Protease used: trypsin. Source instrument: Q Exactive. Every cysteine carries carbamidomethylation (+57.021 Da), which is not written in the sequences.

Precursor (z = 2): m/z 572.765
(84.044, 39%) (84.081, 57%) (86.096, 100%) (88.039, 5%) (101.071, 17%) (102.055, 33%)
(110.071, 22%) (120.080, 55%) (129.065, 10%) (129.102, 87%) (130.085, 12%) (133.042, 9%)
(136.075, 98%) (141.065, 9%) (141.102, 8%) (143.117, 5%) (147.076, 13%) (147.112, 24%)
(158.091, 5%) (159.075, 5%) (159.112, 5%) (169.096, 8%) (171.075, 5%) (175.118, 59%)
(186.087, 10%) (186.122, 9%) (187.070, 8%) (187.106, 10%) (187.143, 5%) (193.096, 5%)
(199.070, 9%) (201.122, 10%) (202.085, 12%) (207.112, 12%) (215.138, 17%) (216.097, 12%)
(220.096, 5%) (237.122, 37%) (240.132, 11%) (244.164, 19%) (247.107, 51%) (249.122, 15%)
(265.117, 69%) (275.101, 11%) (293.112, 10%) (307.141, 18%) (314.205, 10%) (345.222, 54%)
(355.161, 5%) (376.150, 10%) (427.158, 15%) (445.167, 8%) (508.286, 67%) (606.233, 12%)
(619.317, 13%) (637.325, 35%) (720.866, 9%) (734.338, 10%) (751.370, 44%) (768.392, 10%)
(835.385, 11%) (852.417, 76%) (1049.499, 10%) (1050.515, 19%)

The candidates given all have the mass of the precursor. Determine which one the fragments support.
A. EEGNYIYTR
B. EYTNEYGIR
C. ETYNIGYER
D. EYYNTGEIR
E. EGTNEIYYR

B = EYTNEYGIR.

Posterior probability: 0.99
Annotation: E-H2O immonium at 84.044; L/I immonium at 86.096; a1+ at 102.055; Y immonium at 136.075; y1-NH3+ at 158.091; y1+ at 175.118; internal TN at 216.097; a2+ at 265.117; b2-H2O+ at 275.101; b2+ at 293.112; y3+ at 345.222; b3-H2O+ at 376.150; y4+ at 508.286; y5-H2O+ at 619.317; y5+ at 637.325; y6-NH3+ at 734.338; y6+ at 751.370; y7-NH3+ at 835.385; y7+ at 852.417